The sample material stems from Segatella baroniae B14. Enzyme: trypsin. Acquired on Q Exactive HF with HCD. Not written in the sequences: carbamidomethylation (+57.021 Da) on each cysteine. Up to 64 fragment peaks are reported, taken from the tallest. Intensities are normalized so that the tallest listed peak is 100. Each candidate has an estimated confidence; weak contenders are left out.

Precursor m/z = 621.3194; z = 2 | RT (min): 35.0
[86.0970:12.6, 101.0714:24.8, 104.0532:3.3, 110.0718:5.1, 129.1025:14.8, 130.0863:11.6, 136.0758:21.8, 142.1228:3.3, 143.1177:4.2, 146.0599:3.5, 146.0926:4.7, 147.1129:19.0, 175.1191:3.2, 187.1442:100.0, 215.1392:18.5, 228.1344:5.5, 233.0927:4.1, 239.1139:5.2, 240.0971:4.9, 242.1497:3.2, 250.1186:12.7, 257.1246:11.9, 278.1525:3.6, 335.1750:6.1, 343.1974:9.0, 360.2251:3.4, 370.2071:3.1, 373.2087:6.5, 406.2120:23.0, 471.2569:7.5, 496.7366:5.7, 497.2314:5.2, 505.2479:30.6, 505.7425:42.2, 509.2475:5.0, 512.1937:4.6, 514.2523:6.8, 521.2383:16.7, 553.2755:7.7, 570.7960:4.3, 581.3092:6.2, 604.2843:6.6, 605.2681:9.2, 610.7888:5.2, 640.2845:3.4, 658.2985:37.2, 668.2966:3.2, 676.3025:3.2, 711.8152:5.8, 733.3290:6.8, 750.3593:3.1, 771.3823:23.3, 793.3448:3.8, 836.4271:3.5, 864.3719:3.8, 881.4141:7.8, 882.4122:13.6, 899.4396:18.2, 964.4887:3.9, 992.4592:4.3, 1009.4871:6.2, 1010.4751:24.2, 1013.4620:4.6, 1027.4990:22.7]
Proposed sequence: TIQQIHDAGMK - confident
Modified residues: none
Elemental formula: C52H88N16O17S
Calculated mass: 1240.6234 Da
Precursor error: +0.7 ppm
Matched intensity: 74%
Cleavages seen: 10 of 10
Residues the ladder does not order: none
Peak assignments: 187.1442 -> a2, 505.7425 -> y9-17(2+), 658.2985 -> y6, 505.2479 -> y9-18(2+), 101.0714 -> Imm-Q, 1010.4751 -> y9-17, 771.3823 -> y7, 406.2120 -> y4, 1027.4990 -> y9, 147.1129 -> y1, 215.1392 -> b2, 899.4396 -> y8, 521.2383 -> y5, 129.1025 -> y1-18, 882.4122 -> y8-17, 86.0970 -> Imm-L/I, 257.1246 -> internal QQ, 130.0863 -> y1-17, 343.1974 -> b3, 471.2569 -> b4, 514.2523 -> y9(2+), 1009.4871 -> y9-18, 335.1750 -> y3, 110.0718 -> Imm-H, 570.7960 -> y10(2+), 964.4887 -> b9, 278.1525 -> y2, 836.4271 -> b7, 640.2845 -> y6-18, 104.0532 -> Imm-M, 242.1497 -> internal IQ, 370.2071 -> internal IQQ